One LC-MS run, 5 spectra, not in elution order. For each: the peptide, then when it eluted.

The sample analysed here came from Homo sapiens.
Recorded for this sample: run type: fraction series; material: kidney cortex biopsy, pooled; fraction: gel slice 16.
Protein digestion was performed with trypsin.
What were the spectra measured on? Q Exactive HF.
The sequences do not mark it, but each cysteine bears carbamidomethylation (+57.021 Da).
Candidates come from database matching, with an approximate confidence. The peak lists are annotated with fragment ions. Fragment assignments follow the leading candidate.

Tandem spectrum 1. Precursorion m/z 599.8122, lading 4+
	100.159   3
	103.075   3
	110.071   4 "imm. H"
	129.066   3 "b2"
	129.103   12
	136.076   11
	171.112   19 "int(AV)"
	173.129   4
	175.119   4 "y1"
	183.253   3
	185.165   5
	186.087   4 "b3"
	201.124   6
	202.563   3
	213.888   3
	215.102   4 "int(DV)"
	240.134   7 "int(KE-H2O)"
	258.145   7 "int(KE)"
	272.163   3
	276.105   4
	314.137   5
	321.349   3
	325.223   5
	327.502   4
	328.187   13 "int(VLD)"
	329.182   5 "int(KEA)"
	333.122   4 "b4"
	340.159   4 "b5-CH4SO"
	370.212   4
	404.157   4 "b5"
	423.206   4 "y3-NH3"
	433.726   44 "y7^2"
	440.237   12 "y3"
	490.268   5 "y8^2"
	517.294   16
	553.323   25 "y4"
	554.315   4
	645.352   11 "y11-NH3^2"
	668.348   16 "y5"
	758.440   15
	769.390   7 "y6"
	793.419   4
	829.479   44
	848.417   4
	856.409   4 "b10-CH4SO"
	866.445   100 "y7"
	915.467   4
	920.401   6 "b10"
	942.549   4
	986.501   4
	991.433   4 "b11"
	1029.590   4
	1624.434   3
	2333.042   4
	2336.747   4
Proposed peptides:
1. AGGM(+15.99)ATTGKEAVLDVIPTDIHQR: near certain
Recorded at 45.4 min

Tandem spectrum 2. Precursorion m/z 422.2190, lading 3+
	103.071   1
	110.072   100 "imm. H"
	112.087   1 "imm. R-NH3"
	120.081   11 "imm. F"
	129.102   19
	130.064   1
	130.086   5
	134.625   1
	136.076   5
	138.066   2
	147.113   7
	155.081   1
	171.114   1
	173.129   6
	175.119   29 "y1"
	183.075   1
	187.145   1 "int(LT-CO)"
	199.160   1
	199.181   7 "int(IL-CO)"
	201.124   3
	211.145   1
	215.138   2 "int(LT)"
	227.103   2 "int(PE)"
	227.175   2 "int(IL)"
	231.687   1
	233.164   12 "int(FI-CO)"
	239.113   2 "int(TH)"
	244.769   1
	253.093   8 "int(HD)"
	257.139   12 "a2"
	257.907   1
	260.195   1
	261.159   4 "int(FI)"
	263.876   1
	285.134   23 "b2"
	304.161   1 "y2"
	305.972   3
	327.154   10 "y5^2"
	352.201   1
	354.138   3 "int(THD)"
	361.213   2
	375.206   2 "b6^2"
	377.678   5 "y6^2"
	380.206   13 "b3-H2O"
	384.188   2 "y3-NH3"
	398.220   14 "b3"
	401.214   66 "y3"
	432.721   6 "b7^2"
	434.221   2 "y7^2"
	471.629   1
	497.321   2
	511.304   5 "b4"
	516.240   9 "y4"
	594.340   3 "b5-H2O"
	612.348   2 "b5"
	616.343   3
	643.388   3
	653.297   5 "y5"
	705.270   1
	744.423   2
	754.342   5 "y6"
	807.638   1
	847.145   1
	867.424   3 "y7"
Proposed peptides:
1. HFILTHDPER: near certain
Recorded at 32.5 min

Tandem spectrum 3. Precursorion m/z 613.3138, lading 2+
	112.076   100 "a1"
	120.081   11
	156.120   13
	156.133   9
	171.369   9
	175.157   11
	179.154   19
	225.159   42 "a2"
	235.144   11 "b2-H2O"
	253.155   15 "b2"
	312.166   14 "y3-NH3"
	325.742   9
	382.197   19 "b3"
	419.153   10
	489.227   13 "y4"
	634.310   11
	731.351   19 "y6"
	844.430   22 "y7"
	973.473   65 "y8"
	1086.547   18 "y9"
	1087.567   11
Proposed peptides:
1. (+42.01)-PLELELCPGR: near certain
Recorded at 62.2 min

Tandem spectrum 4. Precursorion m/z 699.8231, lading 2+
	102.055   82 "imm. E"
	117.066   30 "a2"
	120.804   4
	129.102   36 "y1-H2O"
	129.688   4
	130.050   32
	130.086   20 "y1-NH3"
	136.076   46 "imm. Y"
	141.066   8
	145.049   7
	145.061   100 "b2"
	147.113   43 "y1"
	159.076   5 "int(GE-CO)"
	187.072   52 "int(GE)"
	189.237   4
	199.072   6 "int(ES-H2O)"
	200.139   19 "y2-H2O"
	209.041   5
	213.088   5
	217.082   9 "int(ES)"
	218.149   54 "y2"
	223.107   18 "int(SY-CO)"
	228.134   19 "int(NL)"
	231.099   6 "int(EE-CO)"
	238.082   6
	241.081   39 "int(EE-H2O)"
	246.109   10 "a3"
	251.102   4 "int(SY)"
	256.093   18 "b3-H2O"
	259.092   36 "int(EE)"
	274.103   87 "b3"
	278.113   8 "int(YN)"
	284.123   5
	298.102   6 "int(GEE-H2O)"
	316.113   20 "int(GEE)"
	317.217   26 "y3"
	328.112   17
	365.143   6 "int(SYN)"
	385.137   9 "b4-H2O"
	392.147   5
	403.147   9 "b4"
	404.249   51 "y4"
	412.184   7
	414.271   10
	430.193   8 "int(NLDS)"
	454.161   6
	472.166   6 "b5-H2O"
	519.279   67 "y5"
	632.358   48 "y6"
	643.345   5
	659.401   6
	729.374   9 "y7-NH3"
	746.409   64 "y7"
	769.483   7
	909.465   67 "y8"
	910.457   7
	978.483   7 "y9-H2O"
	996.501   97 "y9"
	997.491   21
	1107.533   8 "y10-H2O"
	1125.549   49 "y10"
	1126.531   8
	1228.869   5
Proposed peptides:
1. SGEESYNLDSVAK: near certain
Recorded at 39.0 min

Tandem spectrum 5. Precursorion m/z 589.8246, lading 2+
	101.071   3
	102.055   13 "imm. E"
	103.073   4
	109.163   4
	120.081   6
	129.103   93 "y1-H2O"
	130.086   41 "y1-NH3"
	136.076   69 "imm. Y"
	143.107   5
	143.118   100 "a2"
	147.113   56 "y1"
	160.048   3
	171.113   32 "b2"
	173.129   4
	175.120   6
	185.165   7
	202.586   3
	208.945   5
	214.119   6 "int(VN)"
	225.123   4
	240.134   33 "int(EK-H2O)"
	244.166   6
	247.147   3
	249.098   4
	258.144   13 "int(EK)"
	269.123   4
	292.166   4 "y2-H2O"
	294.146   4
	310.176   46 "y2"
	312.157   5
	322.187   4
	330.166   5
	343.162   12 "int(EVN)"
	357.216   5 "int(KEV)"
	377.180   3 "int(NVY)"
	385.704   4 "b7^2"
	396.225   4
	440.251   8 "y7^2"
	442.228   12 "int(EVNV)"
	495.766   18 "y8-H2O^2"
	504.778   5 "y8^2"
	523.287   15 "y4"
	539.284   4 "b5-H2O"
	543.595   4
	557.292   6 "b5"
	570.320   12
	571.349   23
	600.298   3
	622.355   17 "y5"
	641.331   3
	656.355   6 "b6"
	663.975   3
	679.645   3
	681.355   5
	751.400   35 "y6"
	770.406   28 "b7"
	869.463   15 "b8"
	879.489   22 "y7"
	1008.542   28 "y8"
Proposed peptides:
1. GIEKEVNVYK: near certain
Recorded at 31.8 min